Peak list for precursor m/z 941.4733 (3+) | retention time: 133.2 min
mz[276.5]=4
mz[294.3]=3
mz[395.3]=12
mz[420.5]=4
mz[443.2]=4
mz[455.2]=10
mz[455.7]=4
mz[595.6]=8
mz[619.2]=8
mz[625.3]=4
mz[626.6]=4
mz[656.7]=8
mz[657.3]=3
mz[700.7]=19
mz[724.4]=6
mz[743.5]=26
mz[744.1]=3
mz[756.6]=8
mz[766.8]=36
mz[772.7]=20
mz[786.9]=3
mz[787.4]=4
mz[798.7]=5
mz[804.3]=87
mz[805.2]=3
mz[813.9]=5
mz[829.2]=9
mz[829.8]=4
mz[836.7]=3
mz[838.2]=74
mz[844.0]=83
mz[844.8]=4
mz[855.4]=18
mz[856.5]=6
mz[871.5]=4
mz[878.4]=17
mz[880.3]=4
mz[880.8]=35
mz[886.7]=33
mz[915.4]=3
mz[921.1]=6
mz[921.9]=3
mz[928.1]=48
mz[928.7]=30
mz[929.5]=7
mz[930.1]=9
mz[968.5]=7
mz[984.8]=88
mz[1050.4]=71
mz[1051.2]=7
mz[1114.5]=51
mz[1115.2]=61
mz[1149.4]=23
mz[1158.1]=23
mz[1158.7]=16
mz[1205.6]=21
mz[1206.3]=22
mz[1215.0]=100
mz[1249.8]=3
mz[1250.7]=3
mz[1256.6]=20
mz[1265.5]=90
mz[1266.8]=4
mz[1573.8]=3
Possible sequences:
* (tmtpro)-DGK(tmtpro)PFDDQDEVLMESLTQF (almost certain, 99%)
Chemical formula: C112[13C]14H194N24[15N]4O42S; Matched intensity: 48%; Bond coverage: 11 of 18; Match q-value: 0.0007; Source protein: Rod cGMP-specific 3',5'-cyclic phosphodiesterase subunit beta (Pde6b, P23440); Residues: 406-424; Order not fixed by the main ion series: D1-K3, P4-Q8, Q18-F19
What each peak is: y2 (294.3); y3 (395.3); y6 (724.4); y7 (855.4); y8 (968.5); b3²⁺ (455.2); b8²⁺ (756.6); b9²⁺ (813.9); b10²⁺ (878.4); b11²⁺ (928.1); b12²⁺ (984.8); b13²⁺ (1050.4); b14²⁺ (1114.5); b15²⁺ (1158.1); b16²⁺ (1215.0); b17²⁺ (1265.5); b6-H2O (1250.7); b16-H2O²⁺ (1205.6); b15-H2O²⁺ or b15-NH3²⁺ (1149.4); b17-NH3²⁺ or b17-H2O²⁺ (1256.6); y7+i (856.5)

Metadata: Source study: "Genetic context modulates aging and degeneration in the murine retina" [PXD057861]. This sample is of Mus musculus origin. Half retinas extracted in methanol:acetonitrile:water, protein pellets resolubilized, reduced, alkylated, trypsin digested, C18 cleaned, TMTpro 16-plex labelled with pooled carrier; nanoLC 180 min on Orbitrap Eclipse with FAIMS, SPS MS3 real-time search, positive mode. Sample conditions: material: retina; mixed conditions: nine mouse strains at 4, 12 and 18 months, both sexes, plus pooled carrier channel. Proteins were cut into peptides with trypsin. Spectra were recorded on Orbitrap Eclipse using CID fragmentation. Expect fragment mass errors of up to 0.5 m/z.